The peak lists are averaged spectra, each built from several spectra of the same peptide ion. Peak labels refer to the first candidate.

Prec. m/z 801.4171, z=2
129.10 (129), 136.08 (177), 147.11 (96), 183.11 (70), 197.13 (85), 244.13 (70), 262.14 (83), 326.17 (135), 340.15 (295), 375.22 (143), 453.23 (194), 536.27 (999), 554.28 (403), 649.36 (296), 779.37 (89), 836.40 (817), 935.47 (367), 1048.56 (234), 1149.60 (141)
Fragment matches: 147.11 = y1 +K, 262.14 = y2 +D, 375.22 = y3 +L, 779.37 = y7, 836.40 = y8 +G, 935.47 = y9 +V, 1048.56 = y10 +L, 1149.60 = y11 +T, 340.15 = b3 +Q(-17.03)VE, 453.23 = b4 +L, 554.28 = b5 +T, 129.10 = y1-H2O, 244.13 = y2-H2O, 536.27 = b5-H2O, 649.36 = b6-H2O, 183.11 = a2
Match: Q(-17.03)VELTLVGSSTELDK [very high]
Modifications: cyclisation to pyroglutamate on Q1 | Calculated mass: 1600.8196 Da | Share of listed intensity explained: 92% | Protein: Chemotaxis protein CheA (cheA, P07363) | Order not shown by the fragments: Q1-E3, S9-E12

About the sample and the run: Sample: Escherichia coli. Fragmentation = HCD.